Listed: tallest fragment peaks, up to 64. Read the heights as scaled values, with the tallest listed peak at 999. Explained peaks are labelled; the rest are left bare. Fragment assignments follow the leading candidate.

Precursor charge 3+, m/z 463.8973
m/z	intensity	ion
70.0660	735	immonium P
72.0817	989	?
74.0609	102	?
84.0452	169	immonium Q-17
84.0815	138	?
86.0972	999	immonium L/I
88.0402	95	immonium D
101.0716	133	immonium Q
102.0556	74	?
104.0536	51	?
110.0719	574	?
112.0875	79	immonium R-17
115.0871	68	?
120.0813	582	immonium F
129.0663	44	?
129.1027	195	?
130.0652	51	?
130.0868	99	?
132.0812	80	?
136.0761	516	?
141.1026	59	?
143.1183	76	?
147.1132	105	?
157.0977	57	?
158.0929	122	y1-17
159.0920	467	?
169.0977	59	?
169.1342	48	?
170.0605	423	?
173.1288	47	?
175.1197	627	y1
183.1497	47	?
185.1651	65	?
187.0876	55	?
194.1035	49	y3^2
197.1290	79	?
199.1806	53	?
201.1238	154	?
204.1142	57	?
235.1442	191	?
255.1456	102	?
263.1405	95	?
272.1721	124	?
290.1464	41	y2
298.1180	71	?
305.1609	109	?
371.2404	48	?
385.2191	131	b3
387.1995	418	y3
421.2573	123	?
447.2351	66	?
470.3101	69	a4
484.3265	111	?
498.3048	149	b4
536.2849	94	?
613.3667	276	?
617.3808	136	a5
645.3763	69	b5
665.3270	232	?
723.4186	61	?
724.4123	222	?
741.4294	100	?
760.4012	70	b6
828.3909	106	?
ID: LRDLFDQDPDR [firm, 99%]
PTMs: none
Chemical formula: C59H92N18O21
Calculated monoisotopic mass: 1388.6684 Da
Precursor mass error: +1.2 ppm
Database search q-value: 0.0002
From protein: Glucose-6-phosphate isomerase (pgi, A0ABY3Z9F7)
Residues: 29-39
Observed mass: 1388.670 Da

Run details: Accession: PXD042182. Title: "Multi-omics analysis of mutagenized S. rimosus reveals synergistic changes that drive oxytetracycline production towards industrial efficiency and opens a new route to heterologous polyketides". Sampled organism(s): Streptomyces rimosus subsp. rimosus. Conditions of this sample: material: cells. The protein sample was treated with trypsin for digestion. These spectra were measured on Q Exactive HF. The software merged each recognised isotope cluster into one peak at charge 1.